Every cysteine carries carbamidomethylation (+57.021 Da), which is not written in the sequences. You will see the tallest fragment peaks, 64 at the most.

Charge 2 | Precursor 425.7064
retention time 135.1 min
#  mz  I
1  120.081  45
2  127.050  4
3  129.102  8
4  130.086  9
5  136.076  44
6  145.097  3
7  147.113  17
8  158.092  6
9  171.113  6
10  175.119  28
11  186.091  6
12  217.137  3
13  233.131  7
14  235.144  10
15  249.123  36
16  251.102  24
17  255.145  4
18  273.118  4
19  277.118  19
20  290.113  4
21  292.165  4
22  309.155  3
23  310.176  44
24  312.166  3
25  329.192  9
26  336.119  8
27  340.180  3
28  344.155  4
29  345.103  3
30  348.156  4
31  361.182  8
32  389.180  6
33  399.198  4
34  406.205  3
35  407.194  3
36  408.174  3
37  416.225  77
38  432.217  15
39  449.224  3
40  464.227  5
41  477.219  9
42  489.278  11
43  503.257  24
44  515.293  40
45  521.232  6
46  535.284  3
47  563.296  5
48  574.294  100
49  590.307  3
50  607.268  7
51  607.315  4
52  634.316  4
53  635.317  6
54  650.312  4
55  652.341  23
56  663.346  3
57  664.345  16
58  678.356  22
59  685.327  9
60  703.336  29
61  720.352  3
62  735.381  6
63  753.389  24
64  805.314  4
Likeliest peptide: FEAAAADR
Est. probability: 99%
Calculated monoisotopic mass: 849.3981 Da; Mass error: +0.2 ppm; Backbone bonds with an ion: 6 of 7; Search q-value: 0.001; Precursor neutral mass: 849.398 Da; Order taken from the database: A6-D7
Fragment ions: Imm-F = 120.081 | y1-NH3 = 158.092 | y1 = 175.119 | a2 = 249.123 | y2-NH3 = 273.118 | b2 = 277.118 | y3-NH3 = 344.155 | b3 = 348.156 | y3 = 361.182 | y4 = 432.217 | y5 = 503.257 | y6 = 574.294 | y7-H2O = 685.327 | y7 = 703.336

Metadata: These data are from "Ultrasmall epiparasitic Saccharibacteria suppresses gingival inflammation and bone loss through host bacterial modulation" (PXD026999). Sample species: Schaalia odontolytica. The sample: material: cell wall; medium: brain heart infusion (BHI) broth; time: 24 h growth; extract: mutanolysin-released cell wall proteins. Protease for the digest: trypsin. Spectra were acquired on Orbitrap Fusion.